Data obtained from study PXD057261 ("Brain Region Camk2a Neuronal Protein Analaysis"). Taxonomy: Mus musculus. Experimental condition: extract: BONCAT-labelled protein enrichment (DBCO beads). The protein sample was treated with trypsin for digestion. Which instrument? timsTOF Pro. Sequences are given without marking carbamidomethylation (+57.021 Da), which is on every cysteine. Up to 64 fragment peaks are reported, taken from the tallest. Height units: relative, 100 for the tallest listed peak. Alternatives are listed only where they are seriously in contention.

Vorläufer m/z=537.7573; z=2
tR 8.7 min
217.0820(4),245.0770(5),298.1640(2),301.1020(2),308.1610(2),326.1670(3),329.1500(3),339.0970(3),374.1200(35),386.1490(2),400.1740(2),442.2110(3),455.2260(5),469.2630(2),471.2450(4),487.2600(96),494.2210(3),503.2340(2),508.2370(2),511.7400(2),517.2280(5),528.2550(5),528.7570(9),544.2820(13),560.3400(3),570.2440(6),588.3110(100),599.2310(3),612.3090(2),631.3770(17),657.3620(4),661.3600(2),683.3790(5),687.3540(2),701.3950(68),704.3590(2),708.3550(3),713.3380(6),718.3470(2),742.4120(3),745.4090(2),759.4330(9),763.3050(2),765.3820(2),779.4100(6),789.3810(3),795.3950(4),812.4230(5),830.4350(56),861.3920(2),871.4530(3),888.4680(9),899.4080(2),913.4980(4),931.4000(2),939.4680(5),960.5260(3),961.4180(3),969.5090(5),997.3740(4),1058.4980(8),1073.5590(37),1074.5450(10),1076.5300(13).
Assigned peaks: 217.0820 [a2], 245.0770 [b2], 374.1200 [b3], 487.2600 [y4], 528.7570 [prec-H2O++], 570.2440 [b5-H2O], 588.3110 [y5], 683.3790 [y6-H2O], 701.3950 [y6], 812.4230 [y7-H2O], 830.4350 [y7]
Top candidate: DEELTPSQR
How sure: confident, 99%
Also possible: -
Calculated mass: 1073.4989 Da | Mass error: +1.1 ppm | Matched intensity: 60% | Protein match: Membrane-bound glycerophospholipid O-acyltransferase 2 (Mboat2, Q8R3I2) | Protein positions: 156-164 | Species: Mus musculus | Stretches of unproven order: D1-E2, P6-R9